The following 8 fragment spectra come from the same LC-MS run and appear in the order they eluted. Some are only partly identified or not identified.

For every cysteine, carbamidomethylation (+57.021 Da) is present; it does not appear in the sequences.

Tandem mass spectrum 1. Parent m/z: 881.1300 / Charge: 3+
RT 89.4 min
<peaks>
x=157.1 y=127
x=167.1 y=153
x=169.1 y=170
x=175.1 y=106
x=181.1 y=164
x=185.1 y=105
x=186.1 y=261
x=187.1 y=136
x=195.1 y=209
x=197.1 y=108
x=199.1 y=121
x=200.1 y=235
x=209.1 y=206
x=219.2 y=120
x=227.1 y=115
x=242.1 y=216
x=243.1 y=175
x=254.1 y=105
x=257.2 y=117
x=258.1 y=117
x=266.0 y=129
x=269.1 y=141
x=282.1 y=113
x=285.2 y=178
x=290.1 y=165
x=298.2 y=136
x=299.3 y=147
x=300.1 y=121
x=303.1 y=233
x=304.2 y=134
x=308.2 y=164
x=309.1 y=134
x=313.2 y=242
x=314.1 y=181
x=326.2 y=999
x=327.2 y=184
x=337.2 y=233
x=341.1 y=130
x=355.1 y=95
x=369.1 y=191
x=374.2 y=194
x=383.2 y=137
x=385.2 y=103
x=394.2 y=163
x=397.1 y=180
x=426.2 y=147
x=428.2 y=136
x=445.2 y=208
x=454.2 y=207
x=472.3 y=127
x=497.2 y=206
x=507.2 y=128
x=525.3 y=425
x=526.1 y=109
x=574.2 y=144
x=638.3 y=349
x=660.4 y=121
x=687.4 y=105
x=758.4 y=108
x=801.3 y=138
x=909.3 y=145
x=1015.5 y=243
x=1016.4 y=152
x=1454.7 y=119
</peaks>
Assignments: 199.1 is b4^2, 285.2 is y3-H2O, 298.2 is a3, 303.1 is y3, 308.2 is b3-H2O, 326.2 is b3, 374.2 is y4, 397.1 is b4, 428.2 is y5-NH3, 445.2 is y5, 454.2 is b5, 497.2 is a6, 507.2 is b6-H2O, 525.3 is b6, 526.1 is b6 isotope, 574.2 is y6, 638.3 is b7, 687.4 is y7, 758.4 is y8
Sequences that fit:
* MGHAGAIIAGGKGTADEKFAALEAAGVK	good, 90%
Modified residues: none
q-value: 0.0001
Order not shown by the fragments: M1-H3, I8-A20, G26-K28

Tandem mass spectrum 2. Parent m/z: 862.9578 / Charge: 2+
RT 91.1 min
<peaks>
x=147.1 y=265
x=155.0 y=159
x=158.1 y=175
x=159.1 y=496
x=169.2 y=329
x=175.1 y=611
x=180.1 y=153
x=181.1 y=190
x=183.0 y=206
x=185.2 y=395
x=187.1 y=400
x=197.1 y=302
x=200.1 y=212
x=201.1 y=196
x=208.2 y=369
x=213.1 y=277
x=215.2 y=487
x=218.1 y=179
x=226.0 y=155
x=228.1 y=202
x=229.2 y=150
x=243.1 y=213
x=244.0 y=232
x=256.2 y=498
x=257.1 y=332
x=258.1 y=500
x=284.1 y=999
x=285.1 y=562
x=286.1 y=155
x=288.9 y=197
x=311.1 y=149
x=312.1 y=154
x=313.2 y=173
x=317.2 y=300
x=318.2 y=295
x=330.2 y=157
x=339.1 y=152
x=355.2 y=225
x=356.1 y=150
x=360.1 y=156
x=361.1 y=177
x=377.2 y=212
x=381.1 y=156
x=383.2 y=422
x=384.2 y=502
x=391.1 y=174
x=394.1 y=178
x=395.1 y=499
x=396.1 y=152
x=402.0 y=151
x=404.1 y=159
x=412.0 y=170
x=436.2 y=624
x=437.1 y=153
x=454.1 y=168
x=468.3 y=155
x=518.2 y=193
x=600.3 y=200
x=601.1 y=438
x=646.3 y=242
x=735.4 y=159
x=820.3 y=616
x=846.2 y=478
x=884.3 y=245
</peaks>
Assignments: 158.1 is y1-NH3, 159.1 is immonium W, 175.1 is y1, 208.2 is b2-H2O, 226.0 is b2, 384.2 is a3, 394.1 is b3-H2O, 395.1 is b3-NH3, 396.1 is b3-NH3 isotope, 412.0 is b3, 600.3 is y5-NH3
Sequences that fit:
* QPWVASATPAVSQNLR	tentative, 55%
* TVETSDERLKLMFR	speculative, 5%
Different peptides fit this precursor.

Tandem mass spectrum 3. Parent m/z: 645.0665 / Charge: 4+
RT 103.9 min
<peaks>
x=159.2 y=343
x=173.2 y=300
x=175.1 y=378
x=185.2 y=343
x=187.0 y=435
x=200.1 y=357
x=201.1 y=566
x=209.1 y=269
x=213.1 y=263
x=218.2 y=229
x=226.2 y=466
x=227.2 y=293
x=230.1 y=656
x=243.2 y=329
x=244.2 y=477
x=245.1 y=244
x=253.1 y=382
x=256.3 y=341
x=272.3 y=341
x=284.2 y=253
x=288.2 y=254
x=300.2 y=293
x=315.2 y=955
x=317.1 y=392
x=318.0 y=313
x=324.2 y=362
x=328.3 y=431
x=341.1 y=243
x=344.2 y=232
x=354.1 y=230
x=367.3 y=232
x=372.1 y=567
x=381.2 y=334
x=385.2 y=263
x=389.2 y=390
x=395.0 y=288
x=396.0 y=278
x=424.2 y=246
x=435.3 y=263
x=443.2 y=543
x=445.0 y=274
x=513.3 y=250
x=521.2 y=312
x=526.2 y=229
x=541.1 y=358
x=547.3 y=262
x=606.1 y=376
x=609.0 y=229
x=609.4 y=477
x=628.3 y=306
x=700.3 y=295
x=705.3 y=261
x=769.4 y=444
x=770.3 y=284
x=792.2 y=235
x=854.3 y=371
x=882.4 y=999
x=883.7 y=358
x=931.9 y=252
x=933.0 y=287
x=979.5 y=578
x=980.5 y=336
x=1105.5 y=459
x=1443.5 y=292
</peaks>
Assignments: 200.1 is y2-H2O, 218.2 is y2, 315.2 is y3, 344.2 is b3-NH3, 354.1 is y4-H2O, 372.1 is y4, 385.2 is y7^2, 443.2 is y5, 547.3 is b5, 606.1 is y6, 700.3 is b7-NH3, 769.4 is y7, 770.3 is y7 isotope, 882.4 is y8 or y15^2, 979.5 is y9, 980.5 is y9 isotope, 1105.5 is b10
Sequences that fit:
* MDNGEGLPQYIKDHPIYYAGPAK	good, 90%
Modified residues: none
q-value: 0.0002
Order not shown by the fragments: M1-E5, G6-Y10, I11-H14, P15-I16, A22-K23

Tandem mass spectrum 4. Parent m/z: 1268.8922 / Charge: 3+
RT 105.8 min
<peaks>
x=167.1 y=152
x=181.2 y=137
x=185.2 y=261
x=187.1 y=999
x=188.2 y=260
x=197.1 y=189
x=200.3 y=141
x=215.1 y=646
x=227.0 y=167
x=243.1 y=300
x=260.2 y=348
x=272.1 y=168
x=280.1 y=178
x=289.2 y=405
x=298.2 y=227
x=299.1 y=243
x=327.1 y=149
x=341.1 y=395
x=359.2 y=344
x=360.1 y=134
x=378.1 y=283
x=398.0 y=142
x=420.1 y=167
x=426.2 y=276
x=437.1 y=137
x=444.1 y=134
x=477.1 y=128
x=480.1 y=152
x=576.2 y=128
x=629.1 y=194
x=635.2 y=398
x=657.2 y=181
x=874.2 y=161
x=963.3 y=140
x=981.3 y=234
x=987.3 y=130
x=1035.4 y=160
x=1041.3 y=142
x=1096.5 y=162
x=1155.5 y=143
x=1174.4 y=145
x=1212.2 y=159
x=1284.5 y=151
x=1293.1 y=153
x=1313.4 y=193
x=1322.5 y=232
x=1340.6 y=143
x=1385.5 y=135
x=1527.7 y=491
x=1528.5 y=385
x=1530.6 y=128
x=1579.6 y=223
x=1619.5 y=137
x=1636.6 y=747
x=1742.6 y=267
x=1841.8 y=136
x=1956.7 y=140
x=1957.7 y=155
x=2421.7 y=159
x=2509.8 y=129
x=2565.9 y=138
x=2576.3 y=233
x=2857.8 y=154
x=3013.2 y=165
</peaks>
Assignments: 187.1 is a2, 197.1 is b2-H2O, 215.1 is b2, 243.1 is y2-NH3, 260.2 is y2, 378.1 is b3, 420.1 is y3, 635.2 is y6, 963.3 is y9-H2O, 981.3 is y9, 1035.4 is b18^2, 1096.5 is y10, 1155.5 is b9, 1322.5 is y12-NH3, 1527.7 is b13, 1528.5 is b13 isotope, 1619.5 is y15-NH3, 1636.6 is y15, 1841.8 is b16, 1956.7 is b17, 1957.7 is b17 isotope, 3013.2 is a27
Sequences that fit:
* TLYYQNTRDGAEDAQDDLVPSIQDDGCESGACKI	good, 90%
Modified residues: only the fixed ones
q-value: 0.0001
Order not shown by the fragments: T1-L2, Y4-D9, G10-D13, A14-D16, P20-D24, G26-E28, S29-A31, K33-I34

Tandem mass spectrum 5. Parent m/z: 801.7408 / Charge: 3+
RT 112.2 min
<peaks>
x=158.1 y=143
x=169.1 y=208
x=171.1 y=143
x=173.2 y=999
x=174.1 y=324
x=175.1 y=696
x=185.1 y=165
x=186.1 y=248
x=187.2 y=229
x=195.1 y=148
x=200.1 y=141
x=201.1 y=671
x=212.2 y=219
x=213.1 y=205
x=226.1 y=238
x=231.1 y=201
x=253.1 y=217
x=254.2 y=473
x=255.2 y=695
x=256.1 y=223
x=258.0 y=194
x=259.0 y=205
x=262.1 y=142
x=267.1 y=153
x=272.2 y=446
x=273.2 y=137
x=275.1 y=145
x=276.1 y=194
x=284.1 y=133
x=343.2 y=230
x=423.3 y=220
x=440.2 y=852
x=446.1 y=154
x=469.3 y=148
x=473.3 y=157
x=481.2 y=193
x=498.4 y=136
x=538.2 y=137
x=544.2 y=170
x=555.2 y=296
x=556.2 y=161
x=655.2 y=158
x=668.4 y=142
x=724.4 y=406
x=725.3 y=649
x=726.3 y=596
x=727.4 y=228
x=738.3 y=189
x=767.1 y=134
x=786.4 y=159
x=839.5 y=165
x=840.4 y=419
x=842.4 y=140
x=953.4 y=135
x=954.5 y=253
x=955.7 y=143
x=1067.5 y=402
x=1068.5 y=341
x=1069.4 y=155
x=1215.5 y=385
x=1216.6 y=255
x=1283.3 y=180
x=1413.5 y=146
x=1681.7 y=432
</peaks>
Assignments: 158.1 is y1-NH3, 175.1 is y1, 254.2 is b3-H2O, 272.2 is b3, 343.2 is b4, 446.1 is a5, 473.3 is y4, 786.4 is y7
Sequences that fit:
* ASLAMYNTHEEVDRLVTGLQR	good, 90%
Modified residues: none
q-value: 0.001
Order not shown by the fragments: A1-L3, M5-R14, L15-T17, G18-Q20

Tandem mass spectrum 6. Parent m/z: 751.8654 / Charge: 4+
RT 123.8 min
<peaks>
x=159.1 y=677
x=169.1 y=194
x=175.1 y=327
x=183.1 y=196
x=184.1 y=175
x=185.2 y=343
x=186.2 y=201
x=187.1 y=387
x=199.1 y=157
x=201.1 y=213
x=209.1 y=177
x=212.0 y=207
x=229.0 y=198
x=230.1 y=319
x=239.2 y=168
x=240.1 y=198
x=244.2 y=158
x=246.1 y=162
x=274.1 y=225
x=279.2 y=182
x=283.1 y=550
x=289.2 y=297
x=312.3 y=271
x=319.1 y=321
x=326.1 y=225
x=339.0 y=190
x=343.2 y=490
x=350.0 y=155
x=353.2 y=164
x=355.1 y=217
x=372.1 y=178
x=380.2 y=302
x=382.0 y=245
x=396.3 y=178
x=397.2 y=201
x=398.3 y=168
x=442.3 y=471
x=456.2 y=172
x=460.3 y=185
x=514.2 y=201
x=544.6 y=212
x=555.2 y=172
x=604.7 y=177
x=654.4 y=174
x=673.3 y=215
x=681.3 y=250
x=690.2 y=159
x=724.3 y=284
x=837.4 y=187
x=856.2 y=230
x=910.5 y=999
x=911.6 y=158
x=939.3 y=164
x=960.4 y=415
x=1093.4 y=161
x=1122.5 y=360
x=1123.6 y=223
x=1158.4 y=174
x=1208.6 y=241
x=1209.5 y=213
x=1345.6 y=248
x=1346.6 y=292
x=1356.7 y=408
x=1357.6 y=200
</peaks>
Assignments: 159.1 is immonium W, 175.1 is y1, 212.0 is b2-H2O, 230.1 is b2, 326.1 is b4-H2O, 343.2 is b7^2, 460.3 is y4, 555.2 is b6-NH3, 724.3 is b13^2, 910.5 is b24^3, 1093.4 is y9, 1158.4 is b20^2, 1208.6 is y10, 1209.5 is y10 isotope, 1345.6 is y11
Sequences that fit:
* QTGGDILCWQGACIVHDEFKTQALTR	good, 90%
Modified residues: only the fixed ones
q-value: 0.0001
Order not shown by the fragments: Q1-T2, G3-L7, C8-C13, I14-V15, E18-K20, T21-Q22, A23-L24

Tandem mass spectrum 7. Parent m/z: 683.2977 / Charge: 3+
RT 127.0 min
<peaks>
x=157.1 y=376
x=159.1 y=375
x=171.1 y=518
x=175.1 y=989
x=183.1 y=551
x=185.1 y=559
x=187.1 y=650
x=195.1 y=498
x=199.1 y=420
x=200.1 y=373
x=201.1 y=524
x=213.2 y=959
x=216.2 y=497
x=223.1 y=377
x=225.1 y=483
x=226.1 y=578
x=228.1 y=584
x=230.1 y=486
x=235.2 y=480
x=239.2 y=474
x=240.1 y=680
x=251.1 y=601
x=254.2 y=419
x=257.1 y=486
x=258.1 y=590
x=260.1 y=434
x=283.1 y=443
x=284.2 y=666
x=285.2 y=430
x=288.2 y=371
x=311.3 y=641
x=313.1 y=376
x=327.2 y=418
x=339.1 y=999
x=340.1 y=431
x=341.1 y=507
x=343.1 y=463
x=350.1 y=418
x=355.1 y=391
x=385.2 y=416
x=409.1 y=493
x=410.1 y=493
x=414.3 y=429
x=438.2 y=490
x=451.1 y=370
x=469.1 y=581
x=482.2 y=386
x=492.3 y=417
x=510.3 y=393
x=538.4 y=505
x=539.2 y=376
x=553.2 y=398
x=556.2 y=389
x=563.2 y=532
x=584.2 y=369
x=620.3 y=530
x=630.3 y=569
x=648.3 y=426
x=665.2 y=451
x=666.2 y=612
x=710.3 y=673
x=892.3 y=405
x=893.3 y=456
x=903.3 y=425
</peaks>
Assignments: 157.1 is y1-H2O, 175.1 is y1, 195.1 is b2, 553.2 is b10^2, 563.2 is y5, 630.3 is b6, 710.3 is y6, 892.3 is b8
Sequences that fit:
* HGACFGFDPDAYFGTMVR	good, 90%
Modified residues: only the fixed ones
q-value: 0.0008
Order not shown by the fragments: H1-G2, A3-G6, F7-D8, P9-D10, A11-Y12, G14-V17

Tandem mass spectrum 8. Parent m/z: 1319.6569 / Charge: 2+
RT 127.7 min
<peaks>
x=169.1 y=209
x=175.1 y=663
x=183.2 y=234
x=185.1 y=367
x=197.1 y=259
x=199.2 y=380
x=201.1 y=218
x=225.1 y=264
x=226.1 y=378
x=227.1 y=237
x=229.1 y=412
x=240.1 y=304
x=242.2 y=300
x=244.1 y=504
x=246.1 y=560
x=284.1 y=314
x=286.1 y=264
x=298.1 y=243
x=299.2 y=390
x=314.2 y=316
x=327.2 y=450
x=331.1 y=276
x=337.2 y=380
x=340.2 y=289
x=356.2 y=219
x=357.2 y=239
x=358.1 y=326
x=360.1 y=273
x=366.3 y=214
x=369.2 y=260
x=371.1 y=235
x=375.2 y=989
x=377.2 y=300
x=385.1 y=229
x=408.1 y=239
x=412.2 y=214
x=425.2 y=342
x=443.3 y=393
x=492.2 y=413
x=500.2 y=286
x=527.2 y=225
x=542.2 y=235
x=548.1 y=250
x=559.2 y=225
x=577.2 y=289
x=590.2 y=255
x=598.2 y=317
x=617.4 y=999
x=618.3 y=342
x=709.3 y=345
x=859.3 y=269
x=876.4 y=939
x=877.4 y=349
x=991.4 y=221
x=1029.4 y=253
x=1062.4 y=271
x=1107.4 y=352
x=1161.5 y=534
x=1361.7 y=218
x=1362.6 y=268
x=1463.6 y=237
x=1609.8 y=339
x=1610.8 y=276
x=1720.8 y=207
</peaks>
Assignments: 175.1 is y1, 229.1 is b2-NH3, 246.1 is b2, 357.2 is b3-H2O, 358.1 is b3-NH3, 375.2 is y3, 617.4 is y5, 618.3 is y5 isotope, 859.3 is y8-NH3, 876.4 is y8, 877.4 is y8 isotope, 991.4 is y9, 1029.4 is b9, 1062.4 is y10, 1161.5 is y11, 1361.7 is y13, 1609.8 is y15, 1610.8 is y15 isotope, 1720.8 is y16-NH3
Sequences that fit:
* MNELDGIKQFTTVVADSGDIESIR	good, 90%
Modified residues: none
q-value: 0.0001
Order not shown by the fragments: M1-N2, E3-Q9, F10-T11, T12-V13, S17-D19, I20-E21, S22-I23

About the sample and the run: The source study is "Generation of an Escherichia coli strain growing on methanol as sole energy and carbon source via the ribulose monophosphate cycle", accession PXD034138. Species: Escherichia coli. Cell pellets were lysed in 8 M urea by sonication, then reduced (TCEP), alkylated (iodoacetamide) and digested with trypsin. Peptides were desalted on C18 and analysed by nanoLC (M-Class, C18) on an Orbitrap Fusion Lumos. Recorded for this sample: material: cells. Proteins were proteolysed with trypsin. Spectra were acquired on Orbitrap Fusion Lumos. Fragment m/z values are accurate only to about 0.5.